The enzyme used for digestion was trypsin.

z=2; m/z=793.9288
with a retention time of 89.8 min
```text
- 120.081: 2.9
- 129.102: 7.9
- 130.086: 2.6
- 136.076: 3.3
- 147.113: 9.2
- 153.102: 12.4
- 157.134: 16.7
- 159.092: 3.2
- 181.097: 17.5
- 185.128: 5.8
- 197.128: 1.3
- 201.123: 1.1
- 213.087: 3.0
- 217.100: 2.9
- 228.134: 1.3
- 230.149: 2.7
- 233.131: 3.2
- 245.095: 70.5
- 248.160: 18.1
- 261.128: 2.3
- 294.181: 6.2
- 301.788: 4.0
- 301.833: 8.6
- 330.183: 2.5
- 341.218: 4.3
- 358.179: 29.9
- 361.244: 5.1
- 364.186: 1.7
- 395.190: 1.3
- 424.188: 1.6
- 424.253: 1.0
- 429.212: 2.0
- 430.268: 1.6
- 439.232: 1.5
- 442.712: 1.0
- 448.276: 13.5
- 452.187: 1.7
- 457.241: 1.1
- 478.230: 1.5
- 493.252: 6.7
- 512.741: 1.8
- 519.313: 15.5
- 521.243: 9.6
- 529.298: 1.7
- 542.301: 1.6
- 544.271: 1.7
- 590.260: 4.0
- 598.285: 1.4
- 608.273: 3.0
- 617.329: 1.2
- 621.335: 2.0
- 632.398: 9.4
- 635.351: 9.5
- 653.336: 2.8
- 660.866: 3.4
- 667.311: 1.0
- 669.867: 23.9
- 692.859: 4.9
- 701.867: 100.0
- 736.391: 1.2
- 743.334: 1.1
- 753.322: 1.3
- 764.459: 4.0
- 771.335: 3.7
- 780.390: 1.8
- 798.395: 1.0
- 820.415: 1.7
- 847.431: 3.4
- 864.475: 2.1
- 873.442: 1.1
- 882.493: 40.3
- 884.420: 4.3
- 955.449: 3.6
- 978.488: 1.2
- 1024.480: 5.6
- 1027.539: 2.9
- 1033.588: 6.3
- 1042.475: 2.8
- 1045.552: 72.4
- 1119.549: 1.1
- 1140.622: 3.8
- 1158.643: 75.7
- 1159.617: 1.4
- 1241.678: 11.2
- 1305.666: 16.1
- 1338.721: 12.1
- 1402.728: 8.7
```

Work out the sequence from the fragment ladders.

The precursor at m/z 793.9288 with charge 2+ has a neutral mass of 1585.843 Da.

y fragments, read from the C-terminus, starting with one water and one proton (19.018):
y1 147.113: +128.095 = K
y2 248.160: +101.047 = T
y3 361.244: +113.084 = L/I
y4 448.276: +87.032 = S
y5 519.313: +71.037 = A
y6 632.398: +113.085 = L/I
y8 882.493: +250.095 = a mass that would fit S + Y
y9 1045.552: +163.059 = Y
y10 1158.643: +113.091 = L/I
y11 1305.666: +147.023 = M(+15.99)
y12 1402.728: +97.062 = P
What is left from the last y ion to MH+: 184.12 = a mass that would fit A + L/I

b ions in order from the N-terminus, measured from a proton (1.007):
b2 185.128: +184.121 = a mass that would fit A + L/I
b4 429.212: +244.084 = a mass that would fit D + E, or M(+15.99) + P
b5 542.301: +113.089 = L/I

Result: <gap 184.121>PM[+15.9949]LY<gap 250.095>LASLTK, incomplete where a mass is shown. L is written for L/I.

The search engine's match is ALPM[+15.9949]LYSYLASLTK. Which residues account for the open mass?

AL weighs 184.121, for the gap of 184.121.
SY weighs 250.095, for the gap of 250.095.
Its calculated mass is 1585.843 Da, and the precursor gives 1585.843.

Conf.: firm, 99%
Fragment ions:
147.11: y(1)
248.16: y(2)
361.24: y(3)
448.28: y(4)
519.31: y(5)
632.40: y(6)
882.49: y(8)
1045.55: y(9)
1158.64: y(10)
1305.67: y(11)
653.34: y(11)^2
1402.73: y(12)
701.87: y(12)^2
185.13: b(2)
429.21: b(4)
542.30: b(5)
129.10: y(1)-H2O
130.09: y(1)-NH3
230.15: y(2)-H2O
430.27: y(4)-H2O
864.48: y(8)-H2O
1027.54: y(9)-H2O
1140.62: y(10)-H2O
1241.68: y(11)-CH4SO
1338.72: y(12)-CH4SO
669.87: y(12)-CH4SO^2
692.86: y(12)-H2O^2
157.13: a(2)
201.12: int SL
217.10: int PM[+15.9949]-CO
233.13: int M[+15.9949]L-CO
245.10: int PM[+15.9949]
261.13: int M[+15.9949]L
358.18: int LPM[+15.9949]
364.19: int LYS
424.19: int M[+15.9949]LY
521.24: int PM[+15.9949]LY
608.27: int PM[+15.9949]LYS
771.34: int PM[+15.9949]LYSY
136.08: Y immonium